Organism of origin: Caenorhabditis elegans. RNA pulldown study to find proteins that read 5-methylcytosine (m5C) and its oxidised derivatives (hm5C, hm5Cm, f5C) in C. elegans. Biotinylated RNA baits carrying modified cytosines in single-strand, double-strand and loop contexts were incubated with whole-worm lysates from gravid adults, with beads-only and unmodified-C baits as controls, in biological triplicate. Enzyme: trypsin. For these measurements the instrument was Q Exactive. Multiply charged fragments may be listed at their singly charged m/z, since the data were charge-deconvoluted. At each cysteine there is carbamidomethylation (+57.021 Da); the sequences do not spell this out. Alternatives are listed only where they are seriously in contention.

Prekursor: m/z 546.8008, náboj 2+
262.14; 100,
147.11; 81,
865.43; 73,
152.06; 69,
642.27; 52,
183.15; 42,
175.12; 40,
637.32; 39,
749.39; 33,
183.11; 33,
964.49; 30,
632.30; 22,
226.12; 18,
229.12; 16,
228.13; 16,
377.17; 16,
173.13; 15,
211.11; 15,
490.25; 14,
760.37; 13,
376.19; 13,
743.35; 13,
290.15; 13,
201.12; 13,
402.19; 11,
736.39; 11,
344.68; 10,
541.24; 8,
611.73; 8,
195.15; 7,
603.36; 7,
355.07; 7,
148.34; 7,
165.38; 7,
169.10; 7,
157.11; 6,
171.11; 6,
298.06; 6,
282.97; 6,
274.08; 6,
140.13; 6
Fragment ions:
ion	m/z
y1 +K	147.11
y2 +D	262.14
y3 +D	377.17
y4 +I	490.25
y5 +F	637.32
y6 +V	736.39
y7 +E	865.43
y8 +V	964.49
b5	603.36
internal-VE-28	201.12
internal-VE-18	211.11
internal-VE	229.12
internal-EVF	376.19
First choice: KVEVFIDDK (prob. 0.99)
PTMs: none
Formula: C50H81N11O16
Monoisotopic mass: 1091.5863 Da
Precursor mass error: +0.7 ppm
Backbone bonds with an ion: 8 of 8
Protein: NADH-ubiquinone oxidoreductase 75 kDa subunit, mitochondrial (nuo-5, Q9N4Y8)
Protein positions: 31-39
Organism: Caenorhabditis elegans
Observed mass: 1091.587 Da
Order taken from the database: none